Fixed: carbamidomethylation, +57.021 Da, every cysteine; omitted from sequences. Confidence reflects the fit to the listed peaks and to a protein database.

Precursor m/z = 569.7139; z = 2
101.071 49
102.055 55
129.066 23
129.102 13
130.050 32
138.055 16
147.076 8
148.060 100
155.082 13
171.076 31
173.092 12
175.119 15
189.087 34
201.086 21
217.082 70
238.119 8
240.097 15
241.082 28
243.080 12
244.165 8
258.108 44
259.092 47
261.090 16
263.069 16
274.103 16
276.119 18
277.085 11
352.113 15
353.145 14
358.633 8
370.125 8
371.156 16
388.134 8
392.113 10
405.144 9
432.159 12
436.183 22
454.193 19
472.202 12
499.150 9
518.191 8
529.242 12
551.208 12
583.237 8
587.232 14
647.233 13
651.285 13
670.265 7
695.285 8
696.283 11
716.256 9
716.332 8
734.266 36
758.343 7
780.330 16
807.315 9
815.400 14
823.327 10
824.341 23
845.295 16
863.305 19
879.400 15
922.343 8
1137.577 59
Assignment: TDGPTDM(ox)EQE
Confidence: 99%
Not ruled out: nothing close
Modified residues: oxidation on M7 | Elemental formula: C43H67N11O23S | Calculated monoisotopic mass: 1137.4132 Da | Precursor error: +0.0 ppm | Observed mass: 1137.413 Da
Ions assigned: 101.07 [Imm-Q], 102.06 [Imm-E], 130.05 [y1-H2O+], 148.06 [y1+], 155.08 [int. GP], 189.09 [a2+], 217.08 [b2+], 258.11 [y2-H2O+], 259.09 [y2-NH3+], 263.07 [int. DM(ox)], 274.10 [b3+], 276.12 [y2+], 277.09 [int. M(ox)E], 353.15 [b4-H2O+], 371.16 [b4+], 388.13 [y3-NH3+], 392.11 [int. DM(ox)E], 405.14 [int. M(ox)EQ], 454.19 [b5-H2O+], 472.20 [b5+], 587.23 [b6+], 670.27 [b7-CH4SO+], 716.26 [b7-H2O+], 734.27 [b7+], 845.30 [b8-H2O+], 863.31 [b8+], 922.34 [y8+]

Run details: Origin (species): Nicotiana benthamiana. The sample: material: leaf nuclear fractions and isolated Cajal bodies; extract: fluorescence-activated sorted nuclei and particles, crosslink reversed; method: label-free, Orbitrap Exploris 480, top20 HCD; pooled peak list. Proteins were subjected to digestion with trypsin. Fragment m/z values are singly charged equivalents where a charge could be assigned, and as recorded otherwise.